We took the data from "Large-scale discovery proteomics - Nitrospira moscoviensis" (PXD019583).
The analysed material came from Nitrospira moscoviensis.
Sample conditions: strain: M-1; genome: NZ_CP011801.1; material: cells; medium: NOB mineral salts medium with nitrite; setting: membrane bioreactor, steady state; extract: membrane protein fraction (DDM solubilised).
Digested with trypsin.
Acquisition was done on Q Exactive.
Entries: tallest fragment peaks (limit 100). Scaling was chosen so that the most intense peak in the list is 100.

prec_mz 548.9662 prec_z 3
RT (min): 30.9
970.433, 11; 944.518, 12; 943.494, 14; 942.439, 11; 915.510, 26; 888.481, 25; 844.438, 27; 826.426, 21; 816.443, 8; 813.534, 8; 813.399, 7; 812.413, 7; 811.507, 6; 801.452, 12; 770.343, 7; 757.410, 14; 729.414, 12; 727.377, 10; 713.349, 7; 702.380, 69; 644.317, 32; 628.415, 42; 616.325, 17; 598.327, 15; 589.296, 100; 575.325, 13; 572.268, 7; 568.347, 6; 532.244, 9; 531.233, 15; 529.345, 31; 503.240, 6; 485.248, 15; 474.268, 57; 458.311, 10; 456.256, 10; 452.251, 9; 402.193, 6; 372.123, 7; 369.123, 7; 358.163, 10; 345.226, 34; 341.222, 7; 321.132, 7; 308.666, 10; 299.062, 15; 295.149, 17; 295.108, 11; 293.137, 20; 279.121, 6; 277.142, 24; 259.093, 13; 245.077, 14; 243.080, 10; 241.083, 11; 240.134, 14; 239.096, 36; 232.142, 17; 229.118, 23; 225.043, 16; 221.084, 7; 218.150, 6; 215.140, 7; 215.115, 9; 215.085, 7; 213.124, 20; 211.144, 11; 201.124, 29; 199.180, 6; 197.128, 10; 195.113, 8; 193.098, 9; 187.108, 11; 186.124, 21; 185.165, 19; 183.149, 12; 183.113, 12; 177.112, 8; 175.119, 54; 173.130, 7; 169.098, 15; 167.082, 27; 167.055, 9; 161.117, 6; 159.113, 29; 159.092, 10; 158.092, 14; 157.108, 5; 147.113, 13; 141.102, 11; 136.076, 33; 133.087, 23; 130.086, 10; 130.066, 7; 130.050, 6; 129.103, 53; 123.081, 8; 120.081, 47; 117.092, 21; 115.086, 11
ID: MNRELISVIDEIGR [very strong]
Mods: none; Elemental formula: C69H121N21O23S; Calculated mass: 1643.8665 Da; Organism: Nitrospira moscoviensis
Annotation:
157.108,y1-H2O
158.092,y1-NH3
175.119,y1
215.115,y2-NH3
232.142,y2
295.149,y5²⁺
345.226,y3
358.163,int(IDE)
402.193,b3
456.256,y4-H2O
474.268,y4
503.240,a4
531.233,b4
572.268,y5-NH3
589.296,y5
616.325,a5
644.317,b5
702.380,y6
727.377,b13-NH3²⁺
729.414,a6
757.410,b6
801.452,y7
816.443,a7
826.426,b7-H2O
844.438,b7
888.481,y8